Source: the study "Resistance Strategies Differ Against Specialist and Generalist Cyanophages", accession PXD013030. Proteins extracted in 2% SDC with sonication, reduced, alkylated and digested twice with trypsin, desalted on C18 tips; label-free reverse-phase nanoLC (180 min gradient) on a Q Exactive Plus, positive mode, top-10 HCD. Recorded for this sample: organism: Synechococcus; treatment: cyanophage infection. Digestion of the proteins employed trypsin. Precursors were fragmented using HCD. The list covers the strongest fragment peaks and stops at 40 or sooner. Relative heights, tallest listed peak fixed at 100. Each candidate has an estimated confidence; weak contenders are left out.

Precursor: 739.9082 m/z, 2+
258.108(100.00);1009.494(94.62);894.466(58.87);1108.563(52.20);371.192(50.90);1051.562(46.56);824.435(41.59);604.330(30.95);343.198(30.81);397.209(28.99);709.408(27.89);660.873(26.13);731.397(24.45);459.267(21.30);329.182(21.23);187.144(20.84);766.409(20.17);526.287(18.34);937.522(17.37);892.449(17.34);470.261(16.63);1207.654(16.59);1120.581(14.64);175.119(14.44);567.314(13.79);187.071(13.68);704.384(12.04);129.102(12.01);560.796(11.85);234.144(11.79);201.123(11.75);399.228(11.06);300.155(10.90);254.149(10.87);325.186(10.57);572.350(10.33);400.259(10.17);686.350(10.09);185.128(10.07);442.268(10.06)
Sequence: ASLGVNIDHIANVR
How sure: confident
Could also be: none found
PTMs: none | Chemical formula: C63H107N21O20 | Neutral mass: 1477.802 Da
What each peak is:
175.12,y1
185.13,internal IA
201.12,internal SL
254.15,b3-H2O
329.18,b4
459.27,y4
526.29,y9^2
572.35,y5
604.33,y11^2
660.87,y12^2
704.38,y13^2
709.41,y6
731.40,precursor-NH3^2
824.44,y7
937.52,y8
1051.56,y9
1207.65,y11